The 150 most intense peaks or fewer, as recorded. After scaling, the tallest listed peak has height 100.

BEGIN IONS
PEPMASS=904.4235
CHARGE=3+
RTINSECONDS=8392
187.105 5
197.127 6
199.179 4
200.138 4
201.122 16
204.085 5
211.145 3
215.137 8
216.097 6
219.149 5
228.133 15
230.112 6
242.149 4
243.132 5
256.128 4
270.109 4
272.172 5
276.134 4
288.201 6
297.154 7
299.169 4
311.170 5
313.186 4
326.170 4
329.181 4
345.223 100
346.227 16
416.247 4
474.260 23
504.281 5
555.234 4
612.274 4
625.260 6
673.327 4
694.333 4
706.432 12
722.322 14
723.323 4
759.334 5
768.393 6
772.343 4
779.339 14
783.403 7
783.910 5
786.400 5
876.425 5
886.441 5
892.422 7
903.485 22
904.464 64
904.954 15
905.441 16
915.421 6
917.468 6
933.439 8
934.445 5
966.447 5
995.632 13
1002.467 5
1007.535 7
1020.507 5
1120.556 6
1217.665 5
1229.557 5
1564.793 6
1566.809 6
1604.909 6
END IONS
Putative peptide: ITGTNAEVM(ox)PAQWEFQIGPC(triox)EGIR [0.40] / something unlisted [0.60]
Measured neutral mass: 2710.249 Da
Peak assignments:
- 197.127: b2-H2O
- 215.137: b2
- 216.097: TN internal
- 242.149: QI internal
- 276.134: FQ internal
- 288.201: y2
- 297.154: PAQ internal
- 299.169: QIG internal
- 345.223: y3
- 346.227: y3 iso1
- 474.260: y4
- 612.274: PAQWE internal
- 625.260: y5
- 722.322: y6
- 723.323: y6 iso1
- 768.393: b8-H2O
- 779.339: y7
- 786.400: b8
- 892.422: y8
- 905.441: a9
- 915.421: b9-H2O
- 933.439: b9
- 934.445: b9 iso1
- 1002.467: y9-H2O

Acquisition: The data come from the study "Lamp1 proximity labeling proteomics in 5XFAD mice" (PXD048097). Derived from Mus musculus. Sample conditions: treatment: proximity labeling with Lamp1 bait. Digest: trypsin. MS2 spectra: HCD, acquired on Q Exactive.